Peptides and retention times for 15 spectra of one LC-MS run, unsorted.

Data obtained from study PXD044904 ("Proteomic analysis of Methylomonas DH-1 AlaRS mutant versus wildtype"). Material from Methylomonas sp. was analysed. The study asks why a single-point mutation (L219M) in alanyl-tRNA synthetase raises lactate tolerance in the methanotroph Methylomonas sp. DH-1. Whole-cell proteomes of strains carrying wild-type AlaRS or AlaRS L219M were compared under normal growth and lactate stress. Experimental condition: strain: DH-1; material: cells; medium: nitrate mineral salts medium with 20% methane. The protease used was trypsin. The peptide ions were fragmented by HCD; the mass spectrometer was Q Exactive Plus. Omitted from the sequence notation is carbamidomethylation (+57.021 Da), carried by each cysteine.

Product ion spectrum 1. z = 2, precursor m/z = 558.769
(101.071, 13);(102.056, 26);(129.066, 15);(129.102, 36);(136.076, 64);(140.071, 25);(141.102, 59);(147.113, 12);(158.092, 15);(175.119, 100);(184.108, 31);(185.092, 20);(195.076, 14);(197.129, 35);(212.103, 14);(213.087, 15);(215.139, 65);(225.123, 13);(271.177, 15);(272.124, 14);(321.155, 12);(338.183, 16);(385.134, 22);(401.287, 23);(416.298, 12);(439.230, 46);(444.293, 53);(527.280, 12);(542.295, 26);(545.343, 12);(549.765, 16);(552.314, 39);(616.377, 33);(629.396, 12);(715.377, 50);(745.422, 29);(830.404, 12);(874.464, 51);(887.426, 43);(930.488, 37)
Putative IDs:
#1 QTGDYLTYR 0.99
Peak assignments:
m/z 175.12: y(1)+
m/z 215.14: internal LT
m/z 136.08: imm. Y
m/z 715.38: y(5)+
m/z 439.23: y(3)+
m/z 887.43: y(7)+
m/z 552.31: y(4)+
m/z 197.13: internal LT-H2O
m/z 385.13: b(4)-NH3+
m/z 549.77: precursor-H2O++
m/z 338.18: y(2)+
m/z 213.09: b(2)-NH3+
m/z 158.09: y(1)-NH3+
m/z 212.10: b(2)-H2O+
m/z 101.07: a(1)+
m/z 321.16: y(2)-NH3+
m/z 830.40: y(6)+
Recorded at 19.9 min

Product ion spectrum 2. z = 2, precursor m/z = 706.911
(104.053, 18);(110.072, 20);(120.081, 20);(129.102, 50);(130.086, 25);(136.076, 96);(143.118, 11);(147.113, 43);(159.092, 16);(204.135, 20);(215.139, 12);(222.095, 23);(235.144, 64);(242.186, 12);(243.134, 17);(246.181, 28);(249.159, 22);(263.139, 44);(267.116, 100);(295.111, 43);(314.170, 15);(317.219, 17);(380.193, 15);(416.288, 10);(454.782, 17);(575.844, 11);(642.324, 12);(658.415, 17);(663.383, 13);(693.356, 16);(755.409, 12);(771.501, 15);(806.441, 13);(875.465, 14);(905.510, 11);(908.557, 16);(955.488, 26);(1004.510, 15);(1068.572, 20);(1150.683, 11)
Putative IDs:
#1 YVLEHLAELVVK 0.99
Peak assignments:
m/z 136.08: imm. Y
m/z 235.14: a(2)+
m/z 129.10: y(1)-H2O+
m/z 263.14: b(2)+
m/z 147.11: y(1)+
m/z 246.18: y(2)+
m/z 955.49: b(8)+
m/z 130.09: y(1)-NH3+
m/z 110.07: imm. H
m/z 1068.57: b(9)+
m/z 243.13: internal LE
m/z 658.42: y(6)+
m/z 454.78: y(8)++
m/z 908.56: y(8)+
m/z 380.19: internal LEH
m/z 314.17: internal LAE
m/z 771.50: y(7)+
m/z 755.41: b(6)+
m/z 215.14: internal LE-CO
m/z 642.32: b(5)+
m/z 1150.68: y(10)+
m/z 575.84: y(10)++
Probably co-isolated: MYIEAMEQVLGK [z=2] - y(2)+ 204.14, b(2)+ 295.11, y(3)+ 317.22, y(4)+ 416.29, y(8)+ 875.47, y(9)+ 1004.51
Recorded at 38.7 min

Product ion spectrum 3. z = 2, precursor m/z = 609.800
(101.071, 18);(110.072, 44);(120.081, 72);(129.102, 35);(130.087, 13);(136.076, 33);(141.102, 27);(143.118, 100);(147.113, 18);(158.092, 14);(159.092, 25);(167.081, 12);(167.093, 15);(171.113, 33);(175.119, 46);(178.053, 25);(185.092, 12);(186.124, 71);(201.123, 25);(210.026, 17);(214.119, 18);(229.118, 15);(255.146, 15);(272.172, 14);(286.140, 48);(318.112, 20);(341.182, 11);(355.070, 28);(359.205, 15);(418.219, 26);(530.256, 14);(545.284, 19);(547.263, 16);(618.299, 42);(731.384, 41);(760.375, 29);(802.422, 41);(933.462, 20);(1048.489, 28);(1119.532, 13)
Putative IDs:
#1 VADMALAEWGR 0.99
Peak assignments:
m/z 143.12: a(2)+
m/z 286.14: b(3)+
m/z 175.12: y(1)+
m/z 618.30: y(5)+
m/z 802.42: y(7)+
m/z 731.38: y(6)+
m/z 171.11: b(2)+
m/z 1048.49: y(9)+
m/z 418.22: y(3)+
m/z 159.09: imm. W
m/z 318.11: internal ADM
m/z 933.46: y(8)+
m/z 547.26: y(4)+
m/z 158.09: y(1)-NH3+
m/z 1119.53: y(10)+
Recorded at 30.8 min

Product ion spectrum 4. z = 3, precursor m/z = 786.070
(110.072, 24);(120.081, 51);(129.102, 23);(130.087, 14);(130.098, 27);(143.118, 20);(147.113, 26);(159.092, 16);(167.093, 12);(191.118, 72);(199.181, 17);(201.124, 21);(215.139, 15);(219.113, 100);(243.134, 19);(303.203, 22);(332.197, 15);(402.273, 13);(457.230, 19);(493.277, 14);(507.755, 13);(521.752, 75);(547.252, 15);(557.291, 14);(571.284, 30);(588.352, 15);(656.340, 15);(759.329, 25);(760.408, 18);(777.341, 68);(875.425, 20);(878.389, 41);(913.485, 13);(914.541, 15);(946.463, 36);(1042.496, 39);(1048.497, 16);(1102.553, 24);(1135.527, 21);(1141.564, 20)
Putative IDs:
#1 LEIHPHDAEVLGVADGDWVGVK 0.99
Peak assignments:
m/z 521.75: b(9)++
m/z 1042.50: b(9)+
m/z 946.46: y(9)+
m/z 571.28: b(10)++
m/z 147.11: y(1)+
m/z 1102.55: y(11)+
m/z 110.07: imm. H
m/z 129.10: y(1)-H2O+
m/z 303.20: y(3)+
m/z 875.43: y(8)+
m/z 1141.56: b(10)+
m/z 243.13: b(2)+
m/z 457.23: b(8)++
m/z 159.09: imm. W
m/z 656.34: b(12)++
m/z 588.35: y(5)+
m/z 215.14: a(2)+
m/z 130.09: y(1)-NH3+
m/z 493.28: b(4)+
m/z 402.27: y(4)+
Recorded at 35.3 min

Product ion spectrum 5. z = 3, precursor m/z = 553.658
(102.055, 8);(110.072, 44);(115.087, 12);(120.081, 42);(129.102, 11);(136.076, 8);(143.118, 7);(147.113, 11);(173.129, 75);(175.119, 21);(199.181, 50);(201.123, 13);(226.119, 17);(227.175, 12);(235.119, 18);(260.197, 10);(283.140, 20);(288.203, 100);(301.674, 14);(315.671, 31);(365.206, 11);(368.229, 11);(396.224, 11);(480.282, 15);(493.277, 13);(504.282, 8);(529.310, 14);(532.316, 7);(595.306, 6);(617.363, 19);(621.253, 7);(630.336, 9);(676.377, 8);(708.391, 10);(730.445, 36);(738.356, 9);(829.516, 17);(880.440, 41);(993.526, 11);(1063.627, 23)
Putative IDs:
#1 SLPQGLPHVLITDIR 0.99
Peak assignments:
m/z 288.20: y(2)+
m/z 173.13: a(2)+
m/z 199.18: internal LI-CO
m/z 110.07: imm. H
m/z 730.45: y(6)+
m/z 1063.63: y(9)+
m/z 175.12: y(1)+
m/z 283.14: internal PQG
m/z 617.36: y(5)+
m/z 235.12: internal PH
m/z 829.52: y(7)+
m/z 226.12: internal PQ
m/z 493.28: internal PQGLP
m/z 201.12: b(2)+
m/z 227.18: internal LI
m/z 396.22: internal LPQG
m/z 630.34: internal PQGLPH
m/z 504.28: y(4)+
m/z 532.32: y(9)++
Recorded at 34.9 min

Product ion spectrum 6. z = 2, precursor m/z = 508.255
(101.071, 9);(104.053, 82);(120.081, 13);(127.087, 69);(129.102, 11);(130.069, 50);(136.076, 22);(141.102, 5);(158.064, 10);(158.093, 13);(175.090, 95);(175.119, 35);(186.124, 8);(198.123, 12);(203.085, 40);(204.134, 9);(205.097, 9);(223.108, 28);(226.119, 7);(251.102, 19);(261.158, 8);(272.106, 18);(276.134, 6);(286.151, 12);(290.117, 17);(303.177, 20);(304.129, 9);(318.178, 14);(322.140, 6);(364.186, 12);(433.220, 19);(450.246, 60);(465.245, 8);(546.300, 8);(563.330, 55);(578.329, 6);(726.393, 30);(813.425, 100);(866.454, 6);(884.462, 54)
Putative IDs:
#1 MASYLFGAR 0.99
Peak assignments:
m/z 813.43: y(7)+
m/z 175.09: a(2)+
m/z 104.05: imm. M
m/z 450.25: y(4)+
m/z 563.33: y(5)+
m/z 884.46: y(8)+
m/z 203.09: b(2)+
m/z 175.12: y(1)+
m/z 726.39: y(6)+
m/z 223.11: internal SY-CO
m/z 136.08: imm. Y
m/z 303.18: y(3)+
m/z 433.22: y(4)-NH3+
m/z 251.10: internal SY
m/z 272.11: b(3)-H2O+
m/z 290.12: b(3)+
m/z 318.18: internal LFG
m/z 120.08: imm. F
m/z 158.09: y(1)-NH3+
m/z 286.15: y(3)-NH3+
m/z 364.19: internal SYL
m/z 304.13: internal ASY-H2O
m/z 205.10: internal FG
m/z 261.16: internal LF
m/z 546.30: y(5)-NH3+
m/z 322.14: internal ASY
m/z 866.45: y(8)-H2O+
m/z 276.13: internal FGA
Recorded at 26.7 min

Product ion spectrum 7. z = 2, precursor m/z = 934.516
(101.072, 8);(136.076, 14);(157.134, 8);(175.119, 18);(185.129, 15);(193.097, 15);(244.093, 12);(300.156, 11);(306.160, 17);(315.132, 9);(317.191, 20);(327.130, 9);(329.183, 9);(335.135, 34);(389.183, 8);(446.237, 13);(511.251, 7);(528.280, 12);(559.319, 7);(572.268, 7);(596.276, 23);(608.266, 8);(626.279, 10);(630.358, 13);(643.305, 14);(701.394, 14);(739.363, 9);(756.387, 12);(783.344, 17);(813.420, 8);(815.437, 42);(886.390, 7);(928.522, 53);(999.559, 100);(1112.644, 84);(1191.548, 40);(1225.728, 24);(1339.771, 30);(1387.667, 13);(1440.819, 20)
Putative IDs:
#1 IADQTNLLALNAAIEAAR 0.99
Peak assignments:
m/z 999.56: y(10)+
m/z 1112.64: y(11)+
m/z 928.52: y(9)+
m/z 815.44: y(8)+
m/z 1339.77: y(13)+
m/z 1225.73: y(12)+
m/z 317.19: y(3)+
m/z 1440.82: y(14)+
m/z 175.12: y(1)+
m/z 185.13: b(2)+
m/z 701.39: y(7)+
m/z 643.31: b(6)+
m/z 446.24: y(4)+
m/z 630.36: y(6)+
m/z 756.39: b(7)+
m/z 244.09: internal DQ
m/z 300.16: b(3)+
m/z 626.28: b(6)-NH3+
m/z 739.36: b(7)-NH3+
m/z 329.18: internal TNL
m/z 315.13: internal ADQ
m/z 157.13: a(2)+
m/z 101.07: imm. Q
m/z 511.25: b(5)-H2O+
m/z 559.32: y(5)+
Recorded at 41.4 min

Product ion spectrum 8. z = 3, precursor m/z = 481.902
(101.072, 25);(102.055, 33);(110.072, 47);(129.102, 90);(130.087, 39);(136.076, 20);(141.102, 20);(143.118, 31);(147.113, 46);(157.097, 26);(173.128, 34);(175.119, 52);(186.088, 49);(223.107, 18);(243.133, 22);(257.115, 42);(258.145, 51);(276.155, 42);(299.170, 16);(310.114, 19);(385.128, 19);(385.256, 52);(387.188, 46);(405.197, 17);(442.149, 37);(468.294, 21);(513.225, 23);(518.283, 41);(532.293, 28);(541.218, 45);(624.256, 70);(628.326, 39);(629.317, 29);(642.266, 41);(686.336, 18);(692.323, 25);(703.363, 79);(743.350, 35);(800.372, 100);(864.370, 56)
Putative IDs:
#1 CSHGVTVGQLEEK 0.99
Peak assignments:
m/z 129.10: y(1)-H2O+
m/z 703.36: y(6)+
m/z 624.26: b(6)-H2O+
m/z 258.15: y(2)-H2O+
m/z 186.09: internal GQ
m/z 110.07: imm. H
m/z 147.11: y(1)+
m/z 387.19: y(3)-H2O+
m/z 541.22: b(5)+
m/z 276.16: y(2)+
m/z 642.27: b(6)+
m/z 518.28: y(4)+
m/z 130.09: y(1)-NH3+
m/z 628.33: y(5)-H2O+
m/z 442.15: b(4)+
m/z 102.06: imm. E
m/z 629.32: y(5)-NH3+
m/z 157.10: internal GV
m/z 101.07: imm. Q
m/z 513.23: a(5)+
m/z 243.13: internal LE
m/z 385.13: b(3)+
m/z 686.34: y(6)-NH3+
m/z 405.20: y(3)+
m/z 299.17: internal GQL
Recorded at 16.4 min

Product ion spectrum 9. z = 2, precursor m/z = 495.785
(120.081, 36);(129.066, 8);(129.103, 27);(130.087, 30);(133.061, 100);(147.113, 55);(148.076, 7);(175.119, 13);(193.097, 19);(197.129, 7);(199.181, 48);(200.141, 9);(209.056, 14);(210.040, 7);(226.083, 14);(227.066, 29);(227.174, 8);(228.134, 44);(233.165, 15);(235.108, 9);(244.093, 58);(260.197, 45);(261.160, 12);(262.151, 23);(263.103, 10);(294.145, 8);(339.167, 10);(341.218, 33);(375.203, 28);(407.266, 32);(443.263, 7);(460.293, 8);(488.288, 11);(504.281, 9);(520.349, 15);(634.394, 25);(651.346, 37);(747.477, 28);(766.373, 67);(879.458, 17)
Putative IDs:
#1 DQLNLFLK 0.99
Peak assignments:
m/z 244.09: b(2)+
m/z 147.11: y(1)+
m/z 260.20: y(2)+
m/z 120.08: imm. F
m/z 341.22: internal LNL
m/z 407.27: y(3)+
m/z 130.09: y(1)-NH3+
m/z 227.07: b(2)-NH3+
m/z 375.20: internal NLF
m/z 747.48: y(6)+
m/z 129.10: y(1)-H2O+
m/z 634.39: y(5)+
m/z 520.35: y(4)+
m/z 226.08: b(2)-H2O+
m/z 488.29: internal LNLF
m/z 339.17: b(3)-H2O+
Recorded at 35.5 min

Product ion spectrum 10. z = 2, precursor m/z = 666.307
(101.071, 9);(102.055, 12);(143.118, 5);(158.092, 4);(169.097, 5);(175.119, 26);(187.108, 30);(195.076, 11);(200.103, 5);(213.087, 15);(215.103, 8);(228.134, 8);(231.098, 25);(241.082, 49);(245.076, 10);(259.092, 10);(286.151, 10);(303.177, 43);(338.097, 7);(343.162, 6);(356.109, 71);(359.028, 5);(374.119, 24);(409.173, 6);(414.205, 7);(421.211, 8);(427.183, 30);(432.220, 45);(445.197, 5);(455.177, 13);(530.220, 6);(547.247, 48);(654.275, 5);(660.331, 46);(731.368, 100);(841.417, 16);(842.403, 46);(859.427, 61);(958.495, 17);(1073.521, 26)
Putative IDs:
#1 EEDVQAIDEQR 0.99
Peak assignments:
m/z 731.37: y(6)+
m/z 356.11: b(3)-H2O+
m/z 859.43: y(7)+
m/z 241.08: b(2)-H2O+
m/z 547.25: y(4)+
m/z 842.40: y(7)-NH3+
m/z 660.33: y(5)+
m/z 432.22: y(3)+
m/z 303.18: y(2)+
m/z 187.11: internal DV-CO
m/z 175.12: y(1)+
m/z 1073.52: y(9)+
m/z 231.10: a(2)+
m/z 374.12: b(3)+
m/z 958.50: y(8)+
m/z 841.42: y(7)-H2O+
m/z 455.18: b(4)-H2O+
m/z 102.06: a(1)+
m/z 259.09: b(2)+
m/z 245.08: internal ED
m/z 286.15: y(2)-NH3+
m/z 101.07: imm. Q
m/z 421.21: y(7)-H2O++
m/z 215.10: internal DV
m/z 228.13: internal VQ
m/z 530.22: y(4)-NH3+
m/z 343.16: internal DVQ
m/z 200.10: internal QA
m/z 654.28: b(6)-H2O+
m/z 158.09: y(1)-NH3+
Recorded at 17.4 min

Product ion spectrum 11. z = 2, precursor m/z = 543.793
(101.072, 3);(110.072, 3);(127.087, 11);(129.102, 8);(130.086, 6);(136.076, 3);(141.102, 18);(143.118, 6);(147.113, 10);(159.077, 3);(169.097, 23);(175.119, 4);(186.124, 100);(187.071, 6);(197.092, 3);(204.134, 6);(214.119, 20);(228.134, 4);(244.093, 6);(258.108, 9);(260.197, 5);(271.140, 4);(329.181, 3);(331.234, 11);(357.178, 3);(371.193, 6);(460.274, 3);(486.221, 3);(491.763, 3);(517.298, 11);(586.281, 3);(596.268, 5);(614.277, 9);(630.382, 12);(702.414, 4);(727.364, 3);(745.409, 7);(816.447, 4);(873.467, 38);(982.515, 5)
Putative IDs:
#1 NVGADLGEAIK 0.99
Peak assignments:
m/z 186.12: a(2)+
m/z 873.47: y(9)+
m/z 214.12: b(2)+
m/z 630.38: y(6)+
m/z 331.23: y(3)+
m/z 517.30: y(5)+
m/z 147.11: y(1)+
m/z 258.11: internal GEA
m/z 129.10: y(1)-H2O+
m/z 745.41: y(7)+
m/z 130.09: y(1)-NH3+
m/z 371.19: internal LGEA
m/z 244.09: internal GAD
m/z 187.07: internal AD
m/z 260.20: y(2)+
m/z 228.13: internal VGA
m/z 271.14: b(3)+
m/z 816.45: y(8)+
m/z 159.08: internal AD-CO
m/z 460.27: y(4)+
m/z 357.18: internal GADL
m/z 197.09: b(2)-NH3+
Recorded at 22.4 min

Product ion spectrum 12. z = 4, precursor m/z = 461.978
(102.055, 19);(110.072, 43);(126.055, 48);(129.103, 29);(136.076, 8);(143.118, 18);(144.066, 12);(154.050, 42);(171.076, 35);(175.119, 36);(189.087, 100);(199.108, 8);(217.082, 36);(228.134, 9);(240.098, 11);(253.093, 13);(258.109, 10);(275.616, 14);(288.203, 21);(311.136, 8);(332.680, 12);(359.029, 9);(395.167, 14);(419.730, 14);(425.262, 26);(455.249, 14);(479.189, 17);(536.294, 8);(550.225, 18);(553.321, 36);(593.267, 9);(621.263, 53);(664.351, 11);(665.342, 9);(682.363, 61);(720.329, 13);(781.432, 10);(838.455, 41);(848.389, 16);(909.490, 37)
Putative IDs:
#1 SEPEHDAAVAGVEQHIR 0.99
Peak assignments:
m/z 189.09: a(2)+
m/z 682.36: y(5)+
m/z 621.26: internal PEHDAA
m/z 110.07: imm. H
m/z 838.46: y(7)+
m/z 909.49: y(8)+
m/z 553.32: y(4)+
m/z 175.12: y(1)+
m/z 217.08: b(2)+
m/z 425.26: y(3)+
m/z 288.20: y(2)+
m/z 102.06: imm. E
m/z 550.23: internal PEHDA
m/z 479.19: internal PEHD
m/z 455.25: y(8)++
m/z 419.73: y(7)++
m/z 395.17: internal EQH
m/z 253.09: internal HD
m/z 332.68: y(5)-H2O++
m/z 240.10: internal EQ-H2O
m/z 664.35: y(5)-H2O+
m/z 258.11: internal EQ
m/z 781.43: y(6)+
m/z 665.34: y(5)-NH3+
m/z 228.13: internal VAG
m/z 536.29: y(4)-NH3+
Recorded at 17.4 min

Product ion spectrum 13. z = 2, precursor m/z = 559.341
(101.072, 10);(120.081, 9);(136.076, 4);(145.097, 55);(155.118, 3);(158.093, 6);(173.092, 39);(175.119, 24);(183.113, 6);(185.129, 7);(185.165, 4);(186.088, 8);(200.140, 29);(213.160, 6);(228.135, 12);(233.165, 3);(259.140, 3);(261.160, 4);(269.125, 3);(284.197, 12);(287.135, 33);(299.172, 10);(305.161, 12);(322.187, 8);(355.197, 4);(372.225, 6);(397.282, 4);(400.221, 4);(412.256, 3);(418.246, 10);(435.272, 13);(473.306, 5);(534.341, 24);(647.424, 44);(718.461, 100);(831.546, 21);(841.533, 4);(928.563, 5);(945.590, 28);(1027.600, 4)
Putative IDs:
#1 TANIALVLFR 0.99
Peak assignments:
m/z 718.46: y(6)+
m/z 145.10: a(2)+
m/z 647.42: y(5)+
m/z 173.09: b(2)+
m/z 287.14: b(3)+
m/z 200.14: internal NI-CO
m/z 945.59: y(8)+
m/z 175.12: y(1)+
m/z 534.34: y(4)+
m/z 831.55: y(7)+
m/z 435.27: y(3)+
m/z 305.16: y(2)-NH3+
m/z 284.20: internal ALV
m/z 228.14: internal NI
m/z 418.25: y(3)-NH3+
m/z 299.17: internal ANI
m/z 120.08: imm. F
m/z 322.19: y(2)+
m/z 186.09: internal AN
m/z 185.13: internal IA
m/z 158.09: y(1)-NH3+
m/z 213.16: internal LV
m/z 372.23: a(4)+
m/z 928.56: y(8)-NH3+
m/z 400.22: b(4)+
m/z 185.17: internal LV-CO
m/z 397.28: internal IALV
m/z 261.16: internal LF
m/z 233.17: internal LF-CO
m/z 259.14: a(3)+
m/z 269.13: b(3)-H2O+
m/z 412.26: internal NIAL
Recorded at 39.6 min

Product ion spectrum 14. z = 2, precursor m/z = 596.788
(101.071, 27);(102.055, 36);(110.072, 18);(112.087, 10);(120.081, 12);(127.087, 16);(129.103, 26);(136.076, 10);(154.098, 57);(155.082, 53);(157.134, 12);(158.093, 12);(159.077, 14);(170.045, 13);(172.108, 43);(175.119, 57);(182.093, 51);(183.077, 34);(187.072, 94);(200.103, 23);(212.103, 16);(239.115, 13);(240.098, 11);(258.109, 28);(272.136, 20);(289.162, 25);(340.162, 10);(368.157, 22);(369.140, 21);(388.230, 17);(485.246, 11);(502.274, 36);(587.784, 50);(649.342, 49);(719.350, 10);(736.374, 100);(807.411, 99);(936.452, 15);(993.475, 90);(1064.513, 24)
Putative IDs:
#1 QAGEASFNVNR 0.99
Peak assignments:
m/z 736.37: y(6)+
m/z 807.41: y(7)+
m/z 187.07: internal GE
m/z 993.48: y(9)+
m/z 175.12: y(1)+
m/z 182.09: b(2)-H2O+
m/z 587.78: precursor-H2O++
m/z 649.34: y(5)+
m/z 172.11: a(2)+
m/z 502.27: y(4)+
m/z 102.06: imm. E
m/z 183.08: b(2)-NH3+
m/z 258.11: internal AGE
m/z 101.07: a(1)+
m/z 289.16: y(2)+
m/z 1064.51: y(10)+
m/z 200.10: b(2)+
m/z 368.16: b(4)-H2O+
m/z 369.14: b(4)-NH3+
m/z 272.14: y(2)-NH3+
m/z 388.23: y(3)+
m/z 936.45: y(8)+
m/z 159.08: internal AS
m/z 239.12: b(3)-H2O+
m/z 120.08: imm. F
m/z 158.09: y(1)-NH3+
m/z 485.25: y(4)-NH3+
m/z 240.10: b(3)-NH3+
m/z 719.35: y(6)-NH3+
m/z 112.09: imm. R-NH3
Recorded at 17.0 min

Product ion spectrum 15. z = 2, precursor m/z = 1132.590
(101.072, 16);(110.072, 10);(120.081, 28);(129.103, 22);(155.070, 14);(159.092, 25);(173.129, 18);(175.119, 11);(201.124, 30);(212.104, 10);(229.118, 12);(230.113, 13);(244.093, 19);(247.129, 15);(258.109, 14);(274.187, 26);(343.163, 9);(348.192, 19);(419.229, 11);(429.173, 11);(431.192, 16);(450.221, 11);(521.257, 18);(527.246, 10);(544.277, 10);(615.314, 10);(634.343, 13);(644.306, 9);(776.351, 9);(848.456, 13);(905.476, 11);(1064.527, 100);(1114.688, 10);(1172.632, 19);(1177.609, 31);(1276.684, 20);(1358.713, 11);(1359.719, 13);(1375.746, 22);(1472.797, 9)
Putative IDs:
#1 SLFAQNDIVVLPGFEIASSEK 0.99
Peak assignments:
m/z 1064.53: y(10)+
m/z 1177.61: y(11)+
m/z 201.12: b(2)+
m/z 120.08: imm. F
m/z 129.10: y(1)-H2O+
m/z 1375.75: y(13)+
m/z 1276.68: y(12)+
m/z 348.19: b(3)+
m/z 173.13: a(2)+
m/z 521.26: y(5)+
m/z 431.19: internal PGFE
m/z 101.07: imm. Q
m/z 634.34: y(6)+
m/z 1359.72: y(13)-NH3+ 13C
m/z 229.12: internal DI
m/z 450.22: y(4)+
m/z 1358.71: y(13)-NH3+
m/z 429.17: internal AQND
m/z 419.23: b(4)+
m/z 544.28: internal PGFEI
m/z 615.31: internal PGFEIA
m/z 644.31: b(6)-NH3+
m/z 343.16: internal NDI
m/z 776.35: b(7)+
Recorded at 50.3 min